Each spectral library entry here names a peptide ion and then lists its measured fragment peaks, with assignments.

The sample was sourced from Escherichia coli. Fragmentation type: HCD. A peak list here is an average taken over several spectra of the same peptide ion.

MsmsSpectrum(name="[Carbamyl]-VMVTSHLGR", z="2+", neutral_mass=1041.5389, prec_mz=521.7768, data=[(104.05, 41, "imm. M"), (110.07, 26, "imm. H"), (115.09, 44, "a1"), (120.08, 21), (129.10, 89), (130.09, 18), (136.08, 24), (142.11, 27), (143.08, 36, "b1"), (143.12, 29), (147.11, 18), (149.04, 12), (155.12, 11), (167.06, 11), (173.13, 32, "int. VT-CO"), (175.12, 42, "y1"), (201.12, 19, "int. VT"), (203.12, 33, "int. MV-CO"), (212.10, 10), (231.12, 17, "int. MV"), (232.14, 10, "y2"), (274.12, 43, "b2"), (285.13, 16), (299.06, 22), (301.06, 33), (335.69, 16, "y6++"), (345.23, 10, "y3"), (385.22, 12, "y7++"), (450.74, 13, "y8++"), (482.28, 13, "y4"), (569.32, 34, "y5"), (600.35, 14), (670.36, 100, "y6"), (688.40, 14), (769.43, 48, "y7"), (783.34, 10), (801.48, 28), (830.49, 10), (900.47, 33, "y8"), (914.57, 12)])
P(correct): 0.99